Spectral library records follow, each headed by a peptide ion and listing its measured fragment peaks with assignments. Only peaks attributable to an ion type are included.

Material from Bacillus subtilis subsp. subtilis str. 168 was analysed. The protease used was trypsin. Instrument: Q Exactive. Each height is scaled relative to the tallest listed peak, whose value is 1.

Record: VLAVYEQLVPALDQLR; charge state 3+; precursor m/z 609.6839
812.46;1.00 [y7]
803.43;0.09 [b7]
715.41;0.08 [y6]
644.37;0.05 [y5]
421.17;0.10 [internal YEQ]
416.26;0.14 [y3]
406.73;0.05 [y7++]
383.27;0.04 [b4]
355.27;0.07 [a4]
293.11;0.06 [internal YE]
284.20;0.10 [b3]
213.16;0.09 [b2]
185.16;0.19 [a2]
175.12;0.09 [y1]
169.10;0.08 [internal PA]
141.10;0.12 [internal PA-CO]
136.08;0.09 [imm(Y)]
101.07;0.06 [imm(Q)]
Confidence: near certain

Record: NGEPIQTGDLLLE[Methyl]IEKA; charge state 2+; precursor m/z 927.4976
1553.88;0.25 [y14]
1326.72;0.12 [y12-NH3]
1215.68;0.24 [y11]
1114.65;0.09 [y10]
829.49;0.09 [y7]
716.42;0.11 [y6]
603.34;0.21 [y5]
460.27;0.18 [y4]
370.23;0.10 [internal LLE[Methyl]]
347.19;0.22 [y3]
339.20;0.48 [internal PIQ]
329.18;0.09 [y3-H2O]
301.11;0.87 [b3]
284.09;0.27 [b3-NH3]
218.15;0.42 [y2]
201.12;0.26 [y2-NH3]
172.07;1.00 [b2]
155.04;0.15 [b2-NH3]
144.08;0.16 [a2]
102.06;0.32 [imm(E)]
101.07;0.18 [imm(Q)]
Confidence: very likely

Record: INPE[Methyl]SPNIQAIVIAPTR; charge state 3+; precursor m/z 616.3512
1292.78;0.05 [y12]
1078.55;0.05 [b10]
968.58;0.19 [y9]
840.53;0.59 [y8]
769.49;0.48 [y7]
766.37;0.12 [b7]
656.41;0.89 [y6]
652.33;0.11 [b6]
557.34;1.00 [y5]
555.28;0.07 [b5]
539.25;0.19 [internal PE[Methyl]SPN]
538.25;0.06 [b5-NH3]
537.27;0.04 [b5-H2O]
524.28;0.03 [internal PNIQA]
468.24;0.05 [b4]
453.24;0.03 [internal PNIQ]
444.26;0.62 [y4]
427.23;0.08 [y4-NH3]
412.22;0.05 [internal SPNI]
373.22;0.27 [y3]
356.19;0.11 [y3-NH3]
328.15;0.18 [internal PE[Methyl]S]
325.19;0.08 [b3]
313.19;0.04 [internal IQA]
310.14;0.05 [internal PE[Methyl]S-H2O]
242.15;0.07 [internal IQ]
241.12;0.12 [internal PE[Methyl]]
228.14;0.34 [b2]
213.16;0.09 [internal IV]
213.12;0.07 [internal PE[Methyl]-CO]
212.10;0.12 [internal NP]
211.11;0.12 [b2-NH3]
200.14;0.08 [a2]
200.11;0.03 [internal QA]
185.17;0.12 [internal IV-CO]
185.13;0.06 [internal AI]
175.12;0.15 [y1]
157.13;0.06 [internal AI-CO]
101.07;0.11 [imm(Q)]
Confidence: very likely

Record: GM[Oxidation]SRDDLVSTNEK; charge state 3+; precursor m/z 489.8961
791.34;0.38 [b7]
678.25;0.57 [b6]
677.35;0.20 [y6]
632.32;0.06 [y11++]
614.25;0.23 [b6-CH4SO]
578.28;1.00 [y5]
480.21;0.05 [b9-H2O++]
473.23;0.06 [y4-H2O]
390.20;0.16 [y3]
276.16;0.13 [y2]
258.15;0.15 [y2-H2O]
147.11;0.72 [y1]
130.09;0.34 [y1-NH3]
129.10;0.58 [y1-H2O]
Confidence: near certain